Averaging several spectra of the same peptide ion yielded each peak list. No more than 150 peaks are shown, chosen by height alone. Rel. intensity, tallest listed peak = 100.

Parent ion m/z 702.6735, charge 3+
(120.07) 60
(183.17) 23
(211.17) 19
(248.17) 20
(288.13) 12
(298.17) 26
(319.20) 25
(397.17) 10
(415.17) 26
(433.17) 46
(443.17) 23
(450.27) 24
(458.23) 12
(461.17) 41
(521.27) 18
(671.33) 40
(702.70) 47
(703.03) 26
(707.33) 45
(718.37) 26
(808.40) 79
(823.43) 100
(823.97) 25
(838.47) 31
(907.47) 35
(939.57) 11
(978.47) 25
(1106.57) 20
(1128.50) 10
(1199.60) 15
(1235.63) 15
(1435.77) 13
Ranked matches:
1. Q[-17.0265]DSFPISLEQAVTDAAMATK (99%)
Modifications: cyclisation to pyroglutamate on Q1 | Molecular formula: C91H144N22O33S | Backbone bonds with an ion: 12 of 19 | Organism: Rattus norvegicus | Order not shown by the fragments: Q1-F4, P5-I6, S7-L8, D14-A15, T19-K20
Peak labels: 248.17 [y(2) +TK]; 319.20 [y(3) +A]; 450.27 [y(4) +M]; 521.27 [y(5) +A]; 707.33 [y(7) +DA]; 808.40 [y(8) +T]; 907.47 [y(9) +V]; 978.47 [y(10) +A]; 1106.57 [y(11) +Q]; 1235.63 [y(12) +E]; 1435.77 [y(14) +SL]; 718.37 [y(14)++]; 823.43 [y(16)++ +PI]; 461.17 [b(4)]; 671.33 [b(6) +PI]; 1128.50 [b(10)]; 1199.60 [b(11) +A]; 443.17 [b(4)-H2O]; 433.17 [a(4) or y(4)-NH3]; 120.07 [immonium F]

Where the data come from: This one is from Rattus norvegicus. Fragmentation | CID. Fragments were measured at unit resolution, so match them within 0.5 m/z.